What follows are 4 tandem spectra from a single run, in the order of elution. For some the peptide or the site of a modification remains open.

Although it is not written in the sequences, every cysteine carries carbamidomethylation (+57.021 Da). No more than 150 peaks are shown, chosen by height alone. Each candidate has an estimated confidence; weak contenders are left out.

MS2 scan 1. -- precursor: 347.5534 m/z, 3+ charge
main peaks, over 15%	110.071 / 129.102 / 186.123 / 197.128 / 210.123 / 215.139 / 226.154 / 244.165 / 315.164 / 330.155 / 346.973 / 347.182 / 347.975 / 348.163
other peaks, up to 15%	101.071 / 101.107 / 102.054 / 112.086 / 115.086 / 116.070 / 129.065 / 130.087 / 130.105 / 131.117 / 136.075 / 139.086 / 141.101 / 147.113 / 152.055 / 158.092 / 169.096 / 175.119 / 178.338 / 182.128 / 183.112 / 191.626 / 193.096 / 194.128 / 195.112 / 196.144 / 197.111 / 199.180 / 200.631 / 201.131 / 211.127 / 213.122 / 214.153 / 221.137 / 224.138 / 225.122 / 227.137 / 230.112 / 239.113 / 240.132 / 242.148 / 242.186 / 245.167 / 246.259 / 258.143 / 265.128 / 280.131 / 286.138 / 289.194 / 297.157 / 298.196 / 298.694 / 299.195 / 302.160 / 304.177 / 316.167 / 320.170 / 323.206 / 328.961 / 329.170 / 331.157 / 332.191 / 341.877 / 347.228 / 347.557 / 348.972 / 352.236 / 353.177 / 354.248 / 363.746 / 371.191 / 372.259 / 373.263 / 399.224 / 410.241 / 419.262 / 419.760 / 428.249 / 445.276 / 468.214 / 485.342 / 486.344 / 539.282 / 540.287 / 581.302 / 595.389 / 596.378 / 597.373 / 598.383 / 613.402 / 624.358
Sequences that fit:
1) GKEIQLKPK (0.99)
Chemical formula: C47H85N13O13; Precursor mass error: -0.6 ppm; Matched intensity: 42%
Assignments: 129.102 is y1-H2O | 244.165 is y2 | 186.123 is b2 | 226.154 is y2-H2O | 315.164 is b3 | 147.113 is y1 | 596.378 is y5-NH3 | 372.259 is y3 | 485.342 is y4 | 297.157 is b3-H2O | 428.249 is b4 | 101.071 is Imm-Q | 130.087 is y1-NH3 | 613.402 is y5 | 245.167 is y2 13C | 419.262 is y7-H2O²⁺ | 102.054 is Imm-E | 227.137 is y2-NH3 | 298.694 is y5-NH3²⁺ | 130.105 is y1-H2O 13C | 169.096 is b2-NH3 | 341.877 is parent-NH3³⁺ | 354.248 is y3-H2O | 539.282 is b5-NH3 | 371.191 is internal EIQ | 486.344 is y4 13C | 363.746 is y6²⁺ | 373.263 is y3 13C | 316.167 is b3 13C | 410.241 is b4-H2O | 299.195 is y5-NH3²⁺ 13C | 540.287 is b5-NH3 13C | 101.107 is Imm-K

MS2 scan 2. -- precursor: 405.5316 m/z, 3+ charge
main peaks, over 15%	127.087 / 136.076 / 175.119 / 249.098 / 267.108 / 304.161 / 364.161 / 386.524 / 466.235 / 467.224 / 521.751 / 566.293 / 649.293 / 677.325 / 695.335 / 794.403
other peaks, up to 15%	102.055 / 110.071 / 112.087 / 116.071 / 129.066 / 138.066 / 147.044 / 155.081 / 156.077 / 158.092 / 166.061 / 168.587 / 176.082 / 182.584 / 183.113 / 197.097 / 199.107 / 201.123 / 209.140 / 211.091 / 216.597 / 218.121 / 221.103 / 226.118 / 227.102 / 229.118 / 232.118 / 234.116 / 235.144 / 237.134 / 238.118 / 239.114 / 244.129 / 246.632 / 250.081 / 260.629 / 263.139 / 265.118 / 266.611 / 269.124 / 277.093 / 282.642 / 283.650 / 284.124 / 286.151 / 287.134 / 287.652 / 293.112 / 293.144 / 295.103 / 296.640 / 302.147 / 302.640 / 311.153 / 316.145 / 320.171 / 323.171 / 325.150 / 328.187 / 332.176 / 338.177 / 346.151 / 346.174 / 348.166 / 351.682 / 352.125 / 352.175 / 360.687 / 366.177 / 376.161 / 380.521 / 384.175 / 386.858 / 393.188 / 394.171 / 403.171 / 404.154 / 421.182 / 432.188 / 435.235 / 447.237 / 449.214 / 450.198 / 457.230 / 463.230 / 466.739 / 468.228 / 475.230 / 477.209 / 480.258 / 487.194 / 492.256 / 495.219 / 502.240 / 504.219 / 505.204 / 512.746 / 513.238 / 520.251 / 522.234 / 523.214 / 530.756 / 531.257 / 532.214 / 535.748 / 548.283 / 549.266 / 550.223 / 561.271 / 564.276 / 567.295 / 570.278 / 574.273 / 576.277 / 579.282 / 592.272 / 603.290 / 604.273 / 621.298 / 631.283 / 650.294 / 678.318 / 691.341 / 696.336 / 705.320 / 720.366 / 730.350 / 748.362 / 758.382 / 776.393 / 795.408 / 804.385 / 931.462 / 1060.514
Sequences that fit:
1) GPEATGVMPEAR (0.50)
2) GPEATGVMPAER (0.05)
The peaks leave doubt about the order of one residue pair.
Assignments for the leading candidate: 127.087 is a2 | 175.119 is y1 | 466.235 is y9²⁺ | 521.751 is y10-H2O²⁺ | 386.524 is y11³⁺ | 530.756 is y10²⁺ | 102.055 is Imm-E | 155.081 is b2 | 579.282 is y11²⁺ | 931.462 is y9 | 495.219 is b6-H2O | 457.230 is y9-H2O²⁺ | 302.147 is y5²⁺ | 351.682 is y6²⁺ | 158.092 is y1-NH3 | 284.124 is b3 | 386.858 is y11³⁺ 13C | 570.278 is y11-H2O²⁺ | 603.290 is y5 | 531.257 is y10²⁺ 13C | 112.087 is Imm-R-NH3 | 466.739 is y9²⁺ 13C | 293.144 is y5-H2O²⁺ | 1060.514 is y10

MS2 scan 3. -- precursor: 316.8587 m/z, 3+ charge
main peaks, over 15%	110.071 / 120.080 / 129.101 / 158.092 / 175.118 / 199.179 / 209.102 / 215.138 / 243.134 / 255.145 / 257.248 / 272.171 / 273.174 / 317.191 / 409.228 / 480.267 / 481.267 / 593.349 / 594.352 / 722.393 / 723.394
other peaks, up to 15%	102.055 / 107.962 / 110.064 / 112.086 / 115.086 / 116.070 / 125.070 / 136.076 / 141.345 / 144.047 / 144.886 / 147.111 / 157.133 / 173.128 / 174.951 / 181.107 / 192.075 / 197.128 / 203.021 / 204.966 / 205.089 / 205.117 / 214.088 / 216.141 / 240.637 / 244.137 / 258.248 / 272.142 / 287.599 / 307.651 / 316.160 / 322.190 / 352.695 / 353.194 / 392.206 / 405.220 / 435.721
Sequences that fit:
1) IIELAHPR (0.99)
Chemical formula: C43H73N13O11; Precursor mass error: -1.0 ppm; Matched intensity: 69%
Assignments: 272.171 is y2 | 175.118 is y1 | 215.138 is internal IE-CO | 480.267 is y4 | 110.071 is Imm-H | 593.349 is y5 | 722.393 is y6 | 243.134 is internal IE | 409.228 is y3 | 594.352 is y5 13C | 255.145 is y2-NH3 | 481.267 is y4 13C | 199.179 is a2 | 723.394 is y6 13C | 273.174 is y2 13C | 209.102 is internal AH | 158.092 is y1-NH3 | 322.190 is internal LAH | 112.086 is Imm-R-NH3 | 244.137 is internal IE 13C | 205.117 is y3²⁺ | 216.141 is internal IE-CO 13C | 392.206 is y3-NH3 | 102.055 is Imm-E | 181.107 is internal AH-CO | 352.695 is y6-H2O²⁺ | 240.637 is y4²⁺

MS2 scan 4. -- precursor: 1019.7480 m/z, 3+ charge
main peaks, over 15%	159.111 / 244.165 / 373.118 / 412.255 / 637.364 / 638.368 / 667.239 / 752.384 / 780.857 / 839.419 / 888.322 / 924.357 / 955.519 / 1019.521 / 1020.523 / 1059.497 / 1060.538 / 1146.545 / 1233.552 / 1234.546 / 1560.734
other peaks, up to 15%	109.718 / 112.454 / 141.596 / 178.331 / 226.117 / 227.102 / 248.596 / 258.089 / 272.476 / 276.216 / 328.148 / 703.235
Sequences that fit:
1) SVPCDSNEANEM[+15.9949]M[+15.9949]PETSSGYSDPQPAPK (0.90)
Chemical formula: C123H189N33O52S3; Precursor mass error: -3.3 ppm; Matched intensity: 64%
Assignments: 637.364 is y6 | 412.255 is y4 | 244.165 is y2 | 1059.497 is y10 | 638.368 is y6 13C | 1233.552 is y12 | 373.118 is internal PCD | 159.111 is a2 | 1560.734 is y15 | 752.384 is y7 | 780.857 is y15²⁺ | 839.419 is y8 | 1146.545 is y11 | 1234.546 is y12 13C | 226.117 is internal PQ | 328.148 is internal PET | 258.089 is internal PC | 703.235 is internal PCDSNE | 227.102 is internal PE

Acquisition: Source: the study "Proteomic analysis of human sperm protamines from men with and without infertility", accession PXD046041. The sample derives from Homo sapiens. Digest: trypsin. The instrument was Orbitrap Fusion Lumos.